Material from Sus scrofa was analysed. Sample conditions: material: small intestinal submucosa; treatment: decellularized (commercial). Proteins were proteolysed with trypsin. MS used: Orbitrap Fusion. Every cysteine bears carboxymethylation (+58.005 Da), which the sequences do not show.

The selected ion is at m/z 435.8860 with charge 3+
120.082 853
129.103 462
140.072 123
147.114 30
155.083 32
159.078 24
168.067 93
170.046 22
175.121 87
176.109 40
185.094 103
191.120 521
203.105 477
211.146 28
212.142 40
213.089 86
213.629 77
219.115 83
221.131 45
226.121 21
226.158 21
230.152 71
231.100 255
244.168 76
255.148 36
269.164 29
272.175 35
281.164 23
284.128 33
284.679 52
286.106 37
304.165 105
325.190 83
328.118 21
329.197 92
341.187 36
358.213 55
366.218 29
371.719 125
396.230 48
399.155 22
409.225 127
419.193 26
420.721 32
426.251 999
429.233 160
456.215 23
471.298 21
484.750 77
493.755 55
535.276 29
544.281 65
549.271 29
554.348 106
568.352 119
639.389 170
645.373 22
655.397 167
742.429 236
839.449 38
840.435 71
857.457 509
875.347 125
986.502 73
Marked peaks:
* 120.082 = immonium F
* 155.083 = int PG
* 175.121 = y1
* 191.120 = a2
* 203.105 = int TE-CO
* 212.142 = int TK-H2O
* 213.089 = int TE-H2O
* 213.629 = y4^2+
* 219.115 = b2
* 226.158 = int KP
* 230.152 = int TK
* 231.100 = int TE
* 255.148 = y2-NH3
* 269.164 = y5-NH3^2+
* 272.175 = y2
* 329.197 = y3
* 371.719 = y7^2+
* 409.225 = y4-NH3
* 420.721 = y8-NH3^2+
* 426.251 = y4
* 429.233 = y8^2+
* 484.750 = y9-H2O^2+
* 493.755 = y9^2+
* 535.276 = y10-H2O^2+
* 544.281 = y10^2+
* 554.348 = y5
* 655.397 = y6
* 742.429 = y7
* 839.449 = y8-H2O
* 840.435 = y8-NH3
* 857.457 = y8
* 986.502 = y9
Candidates:
1) AFTEDSTKPGPR: 99%
Calculated mass: 1304.6361 Da | Precursor error: +0.1 ppm | Explained intensity: 73% | Backbone bonds with an ion: 10 of 11 | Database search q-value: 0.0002 | Neutral mass: 1304.636 Da